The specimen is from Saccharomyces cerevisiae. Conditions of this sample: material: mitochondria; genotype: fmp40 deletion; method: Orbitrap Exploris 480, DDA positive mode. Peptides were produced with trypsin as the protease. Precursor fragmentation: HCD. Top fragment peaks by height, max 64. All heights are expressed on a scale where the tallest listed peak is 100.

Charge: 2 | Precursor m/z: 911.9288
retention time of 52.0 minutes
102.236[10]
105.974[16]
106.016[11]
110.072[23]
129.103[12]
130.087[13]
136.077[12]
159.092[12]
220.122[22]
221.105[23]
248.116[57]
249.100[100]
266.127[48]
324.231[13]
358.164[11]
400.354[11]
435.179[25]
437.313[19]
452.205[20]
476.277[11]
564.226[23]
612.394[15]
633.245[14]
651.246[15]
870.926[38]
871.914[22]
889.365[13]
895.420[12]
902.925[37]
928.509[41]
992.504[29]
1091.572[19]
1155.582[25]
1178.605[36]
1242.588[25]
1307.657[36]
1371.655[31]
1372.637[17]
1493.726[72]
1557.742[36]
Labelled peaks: 992.504 (y(8)), 1155.582 (y(9) +Y), 1242.588 (y(10) +S), 1371.655 (y(11) +E), 1557.742 (y(12) +W), 266.127 (b(2) +QH), 452.205 (b(3) +W), 928.509 (y(8)-64), 1091.572 (y(9)-64), 1178.605 (y(10)-64), 1307.657 (y(11)-64), 1493.726 (y(12)-64), 248.116 (b(2)-18), 249.100 (b(2)-17), 435.179 (b(3)-17), 564.226 (b(4)-17), 651.246 (b(5)-17), 902.925 (precursor-18^2+), 110.072 (immonium H), 136.077 (immonium Y), 159.092 (immonium W)
Top hit: QHWESYGQMLLM(+15.99)QR (prob. 60%); or QHWESYGQM(+15.99)LLMQR (prob. 30%)
Too few site-determining ions to place the modification firmly.
Protein's organism: Saccharomyces cerevisiae
Precursor neutral mass: 1821.843 Da